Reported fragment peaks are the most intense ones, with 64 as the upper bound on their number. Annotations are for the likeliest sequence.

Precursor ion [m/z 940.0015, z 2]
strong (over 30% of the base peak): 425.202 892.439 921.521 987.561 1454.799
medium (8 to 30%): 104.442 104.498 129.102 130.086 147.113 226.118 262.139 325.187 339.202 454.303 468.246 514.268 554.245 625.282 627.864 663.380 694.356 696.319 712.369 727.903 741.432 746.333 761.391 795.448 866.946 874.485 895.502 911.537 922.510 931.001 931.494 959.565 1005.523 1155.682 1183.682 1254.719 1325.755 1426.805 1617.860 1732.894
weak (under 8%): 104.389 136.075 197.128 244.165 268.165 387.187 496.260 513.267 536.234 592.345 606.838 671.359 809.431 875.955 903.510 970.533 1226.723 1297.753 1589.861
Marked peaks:
- y1 +K, 147.113
- y2 +D, 262.139
- y3 +Y, 425.202
- y4 +E, 554.245
- y5 +A, 625.282
- y6 +A, 696.319
- y8 +PV, 892.439
- y9 +I, 1005.523
- y15++, 875.955
- b6, 761.391
- b7 +I, 874.485
- b8 +I, 987.561
- b10 +PV, 1183.682
- b10++, 592.345
- b11 +A, 1254.719
- b11++, 627.864
- b12 +A, 1325.755
- b12++, 663.380
- b13 +E, 1454.799
- b13++, 727.903
- b14 +Y, 1617.860
- b14++, 809.431
- b15 +D, 1732.894
- b15++, 866.946
- y1-H2O, 129.102
- y1-NH3, 130.086
- y4-H2O, 536.234
- b8-NH3, 970.533
- a8, 959.565
- a10, 1155.682
- a11, 1226.723
- a12, 1297.753
- a13, 1426.805
- a14, 1589.861
- prec-H2O++, 931.001
- prec-NH3++, 931.494
- int PV, 197.128
- int PVA, 268.165
- int PVAA, 339.202
- int PVAAE, 468.246
- immonium Y, 136.075
Leading candidate: KFAREEIIPVAAEYDK, 0.99
PTMs: none
Molecular formula: C86H135N21O26
Mass error: -0.1 ppm
Cleavages seen: 10 of 15
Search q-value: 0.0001
Organism: Homo sapiens
Observed mass: 1877.988 Da
Order not fixed by the main ion series: F2-E6, P9-V10

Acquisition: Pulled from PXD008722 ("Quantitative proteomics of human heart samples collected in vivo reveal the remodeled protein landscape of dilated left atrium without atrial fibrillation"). Origin (species): Homo sapiens. Sample conditions: material: right atrium biopsy; clinical group: mitral valve regurgitation; fraction: 8. Enzyme: trypsin. Precursors were fragmented using HCD; instrument: Q Exactive.